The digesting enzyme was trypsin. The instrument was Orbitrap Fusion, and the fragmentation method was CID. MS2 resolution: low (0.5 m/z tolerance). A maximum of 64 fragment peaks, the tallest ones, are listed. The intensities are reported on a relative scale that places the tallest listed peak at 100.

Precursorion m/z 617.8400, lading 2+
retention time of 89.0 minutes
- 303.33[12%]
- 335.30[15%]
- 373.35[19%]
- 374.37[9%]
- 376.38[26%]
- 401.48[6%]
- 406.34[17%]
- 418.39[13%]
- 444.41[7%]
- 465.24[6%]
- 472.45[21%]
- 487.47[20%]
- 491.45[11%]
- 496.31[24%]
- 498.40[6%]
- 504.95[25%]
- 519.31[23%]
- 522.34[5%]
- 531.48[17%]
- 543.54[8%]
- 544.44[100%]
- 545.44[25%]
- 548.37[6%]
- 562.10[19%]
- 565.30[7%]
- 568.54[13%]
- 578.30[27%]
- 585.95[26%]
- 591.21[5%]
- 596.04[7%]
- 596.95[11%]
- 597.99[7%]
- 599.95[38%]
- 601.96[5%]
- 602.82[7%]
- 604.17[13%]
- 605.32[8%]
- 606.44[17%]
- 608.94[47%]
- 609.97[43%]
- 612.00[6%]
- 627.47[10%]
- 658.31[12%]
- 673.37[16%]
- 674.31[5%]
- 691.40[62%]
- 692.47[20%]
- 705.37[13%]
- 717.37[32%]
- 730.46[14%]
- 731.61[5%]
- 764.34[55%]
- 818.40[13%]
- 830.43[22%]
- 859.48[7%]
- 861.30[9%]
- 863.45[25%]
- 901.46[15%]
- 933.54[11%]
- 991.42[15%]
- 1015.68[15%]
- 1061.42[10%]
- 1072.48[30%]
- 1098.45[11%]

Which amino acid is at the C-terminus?
Lysine (K)

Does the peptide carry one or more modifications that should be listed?
Yes, modified as follows: oxidation on M3 and a TMT 6/10/11-plex tag on K9.

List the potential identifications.
1. LLM[Oxidation]MGEPAK[TMT6plex] (confidence 95%)

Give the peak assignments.
544.44 (y3), 691.40 (b6), 608.94 (precursor-H2O^2), 376.38 (y1), 545.44 (y3 iso1), 504.95 (y7^2), 692.47 (b6 iso1), 673.37 (b6-H2O or y4), 730.46 (y5), 859.48 (b8), 731.61 (y5 iso1)

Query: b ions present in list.
b6 and b8.

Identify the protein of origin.
Death domain-containing membrane protein NRADD (Nradd, Q8CJ26), residues 148 to 156.